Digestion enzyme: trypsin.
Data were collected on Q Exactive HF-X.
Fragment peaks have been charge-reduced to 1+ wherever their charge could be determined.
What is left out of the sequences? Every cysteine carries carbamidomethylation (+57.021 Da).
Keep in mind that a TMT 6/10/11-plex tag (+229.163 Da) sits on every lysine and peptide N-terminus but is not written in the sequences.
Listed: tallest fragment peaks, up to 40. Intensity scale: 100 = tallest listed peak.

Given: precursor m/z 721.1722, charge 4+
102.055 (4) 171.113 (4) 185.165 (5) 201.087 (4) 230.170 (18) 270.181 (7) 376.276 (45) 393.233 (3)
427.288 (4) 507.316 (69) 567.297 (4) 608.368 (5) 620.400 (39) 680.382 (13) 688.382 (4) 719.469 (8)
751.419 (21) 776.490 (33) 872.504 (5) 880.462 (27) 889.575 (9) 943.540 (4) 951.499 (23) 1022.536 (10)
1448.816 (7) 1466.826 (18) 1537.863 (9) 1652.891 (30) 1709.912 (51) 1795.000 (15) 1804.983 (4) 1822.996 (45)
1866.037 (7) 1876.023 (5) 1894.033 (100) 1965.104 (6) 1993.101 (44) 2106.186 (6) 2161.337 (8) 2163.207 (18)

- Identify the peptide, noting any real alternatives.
  YSSLAEAASKADGLAVIGVLMK
Confidence: secure
Other possibilities: none

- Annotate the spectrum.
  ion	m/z
imm. E	102.06
int GL	171.11
int AE	201.09
whole tag	230.17
int VIG	270.18
y1	376.28
b1	393.23
y2	507.32
b3	567.30
y3	620.40
b4	680.38
y4	719.47
b5	751.42
y5	776.49
b6	880.46
y6	889.58
b7	951.50
b8	1022.54
b10-H2O	1448.82
b10	1466.83
b11	1537.86
b12	1652.89
b13	1709.91
a14	1795.00
b14-H2O	1804.98
b14	1823.00
a15	1866.04
b15-H2O	1876.02
b15	1894.03
a16	1965.10
b16	1993.10
b17	2106.19
b18	2163.21

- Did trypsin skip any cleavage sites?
  1: after K10.

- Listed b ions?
  b1, b3, b4, b5, b6, b7, b8, b10, b11, b12, b13, b14, b15, b16, b17 and b18.

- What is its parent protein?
  Carbonic anhydrase 1 (CA1, P00915), residues 129 to 150.